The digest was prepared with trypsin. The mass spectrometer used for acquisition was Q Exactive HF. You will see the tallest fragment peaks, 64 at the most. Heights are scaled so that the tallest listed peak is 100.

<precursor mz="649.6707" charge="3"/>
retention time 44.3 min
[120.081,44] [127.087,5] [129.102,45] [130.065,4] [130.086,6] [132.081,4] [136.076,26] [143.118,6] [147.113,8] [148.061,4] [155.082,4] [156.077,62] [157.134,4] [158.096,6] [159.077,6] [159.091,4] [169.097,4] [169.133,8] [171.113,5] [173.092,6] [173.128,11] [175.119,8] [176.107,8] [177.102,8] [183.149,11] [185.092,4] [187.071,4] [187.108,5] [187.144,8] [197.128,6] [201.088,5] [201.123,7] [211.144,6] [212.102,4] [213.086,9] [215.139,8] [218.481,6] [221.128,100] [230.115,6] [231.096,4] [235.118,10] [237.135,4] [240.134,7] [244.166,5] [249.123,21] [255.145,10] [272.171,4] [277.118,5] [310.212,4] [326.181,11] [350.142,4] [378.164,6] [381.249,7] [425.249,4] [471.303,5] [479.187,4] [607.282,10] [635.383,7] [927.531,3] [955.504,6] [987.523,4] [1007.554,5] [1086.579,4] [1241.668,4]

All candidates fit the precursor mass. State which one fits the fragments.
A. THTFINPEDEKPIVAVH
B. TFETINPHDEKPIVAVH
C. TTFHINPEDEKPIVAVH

Option B: TFETINPHDEKPIVAVH. Ion types: b and y; matched: 6 for A, 9 for B and 6 for C.

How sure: confident
Peak identities: imm F 120.081; int VA-CO 143.118; y1 156.077; int VA 171.113; int PI-CO 183.149; int TI-CO 187.144; int TI-H2O 197.128; int PI 211.144; int NP 212.102; int ET-H2O 213.086; int TI 215.139; a2 221.128; int ET 231.096; int PH 235.118; y2-H2O 237.135; b2 249.123; y2 255.145; int FE 277.118; int PIV 310.212; y3 326.181; b3 378.164; int PIVA 381.249; y4 425.249; int PHDE 479.187; int PHDEK 607.282; y6 635.383; y9 1007.554; y11 1241.668